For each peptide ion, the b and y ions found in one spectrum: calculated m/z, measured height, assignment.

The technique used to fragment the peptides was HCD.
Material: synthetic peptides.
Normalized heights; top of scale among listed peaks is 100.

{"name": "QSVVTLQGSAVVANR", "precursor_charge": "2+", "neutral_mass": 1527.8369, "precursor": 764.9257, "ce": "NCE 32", "masses": [175.119,216.098,289.162,315.166,360.199,414.235,451.246,459.267,515.282,558.336,628.366,629.373,716.405,756.425,773.426,901.485,1014.569,1115.617,1214.685,1313.754,1400.786], "heights": [10,27,6,47,18,11,1,19,3,10,3,14,17,28,96,94,52,100,48,12,3], "assignment": ["y1","b2","y2","b3","y3","b4","y9++","y4","b5","y5","b6","y6","y7","b7","y8","y9","y10","y11","y12","y13","y14"]}

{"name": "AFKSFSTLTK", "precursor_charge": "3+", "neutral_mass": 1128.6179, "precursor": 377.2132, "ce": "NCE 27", "masses": [147.113,181.126,219.113,231.650,248.160,275.166,334.674,347.208,361.245,434.240,456.263,462.292,492.263,529.798,549.324,581.308,668.340,696.393,769.388,783.425,911.520], "heights": [45,4,20,6,100,2,2,5,61,14,50,61,2,29,41,12,7,17,4,90,4], "assignment": ["y1","y3++","b2","y4++","y2","y5++","b6++","b3","y3","b4","y8++","y4","b9++","y9++","y5","b5","b6","y6","b7","y7","y8"]}

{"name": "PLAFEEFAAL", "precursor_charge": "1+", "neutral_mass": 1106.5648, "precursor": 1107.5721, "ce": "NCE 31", "masses": [203.139,211.144,274.176,282.181,429.250,550.287,558.292,687.335,834.403,905.440,976.477], "heights": [3,53,2,100,38,1,44,50,18,12,4], "assignment": ["y2","b2","y3","b3","b4","y5","b5","b6","b7","b8","b9"]}

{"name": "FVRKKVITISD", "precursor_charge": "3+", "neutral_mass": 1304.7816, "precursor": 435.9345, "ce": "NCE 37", "masses": [134.045,221.077,247.144,330.221,379.755,403.245,436.297,486.821,531.340,543.363,659.435,758.504,871.588,972.635], "heights": [100,72,3,8,11,9,17,31,8,8,9,13,19,4], "assignment": ["y1","y2","b2","b5++","b6++","b3","b7++","b8++","b4","b9++","b5","b6","b7","b8"]}

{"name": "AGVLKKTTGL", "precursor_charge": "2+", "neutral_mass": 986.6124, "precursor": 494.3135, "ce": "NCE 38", "masses": [129.066,132.102,189.123,228.134,290.171,324.208,341.218,349.732,380.750,391.219,400.255,428.766,430.284,458.795,519.314,597.408,647.409,698.456,760.493,799.504,856.525,859.561,916.583], "heights": [16,23,29,61,9,7,7,2,26,6,2,2,10,33,67,5,100,8,59,2,2,3,5], "assignment": ["b2","y1","y2","b3","y3","y6++","b4","b7++","y7++","y4","b8++","b9++","y8++","y9++","y5","b6","y6","b7","y7","b8","b9","y8","y9"]}